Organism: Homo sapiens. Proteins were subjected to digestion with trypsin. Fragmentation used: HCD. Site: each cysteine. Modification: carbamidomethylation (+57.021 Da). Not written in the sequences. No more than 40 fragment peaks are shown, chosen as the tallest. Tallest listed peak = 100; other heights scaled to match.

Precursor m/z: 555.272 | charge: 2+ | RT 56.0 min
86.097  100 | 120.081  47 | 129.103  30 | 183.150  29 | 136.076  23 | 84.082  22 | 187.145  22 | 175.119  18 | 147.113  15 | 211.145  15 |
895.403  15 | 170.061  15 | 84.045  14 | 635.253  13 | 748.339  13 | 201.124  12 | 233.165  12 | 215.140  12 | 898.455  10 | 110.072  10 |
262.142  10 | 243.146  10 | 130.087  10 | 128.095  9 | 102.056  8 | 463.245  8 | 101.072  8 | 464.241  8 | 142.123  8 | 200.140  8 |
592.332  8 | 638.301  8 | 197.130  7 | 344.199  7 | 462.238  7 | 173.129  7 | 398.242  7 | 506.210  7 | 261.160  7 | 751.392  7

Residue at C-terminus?
K (lysine).

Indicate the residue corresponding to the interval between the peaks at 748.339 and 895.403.
The peaks are 147.064 apart, matching phenylalanine (F) with residue mass 147.068.

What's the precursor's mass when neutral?
1108.529 Da, i.e. (m/z − 1.00728) × 2.

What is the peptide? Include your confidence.
LTFLEEDDK - high

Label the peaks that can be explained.
- 147.113: y1
- 262.142: y2
- 506.210: y4
- 635.253: y5
- 748.339: y6
- 895.403: y7
- 215.140: b2
- 129.103: y1-H2O
- 130.087: y1-NH3
- 197.130: b2-H2O
- 344.199: b3-H2O
- 187.145: a2
- 233.165: internal-FL-CO
- 261.160: internal-FL
- 84.045: imm E-H2O
- 84.082: imm K-NH3
- 86.097: imm L/I
- 102.056: imm E
- 120.081: imm F

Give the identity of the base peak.
The annotation at m/z 86.097 is imm L/I, which stands for the immonium ion of leucine or isoleucine.